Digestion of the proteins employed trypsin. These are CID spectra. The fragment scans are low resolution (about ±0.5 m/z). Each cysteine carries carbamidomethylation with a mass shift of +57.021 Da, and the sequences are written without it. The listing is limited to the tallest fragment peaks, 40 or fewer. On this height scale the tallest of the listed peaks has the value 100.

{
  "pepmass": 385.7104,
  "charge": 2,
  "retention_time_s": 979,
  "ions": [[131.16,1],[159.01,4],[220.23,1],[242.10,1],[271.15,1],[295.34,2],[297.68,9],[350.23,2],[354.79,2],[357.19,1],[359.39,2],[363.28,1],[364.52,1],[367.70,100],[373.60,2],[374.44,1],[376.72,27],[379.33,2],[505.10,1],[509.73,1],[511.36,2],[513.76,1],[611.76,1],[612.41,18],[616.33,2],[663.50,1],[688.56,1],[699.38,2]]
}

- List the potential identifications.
  ASTDLQK[+8.0142]
Reliability: 99%

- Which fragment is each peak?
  [(159.01, "b2"), (297.68, "y5-18(2+)"), (376.72, "p-18(2+)"), (379.33, "y3-17"), (511.36, "y4"), (612.41, "y5"), (699.38, "y6")]

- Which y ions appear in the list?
  y4, y5 and y6.

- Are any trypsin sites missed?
  The peptide contains none.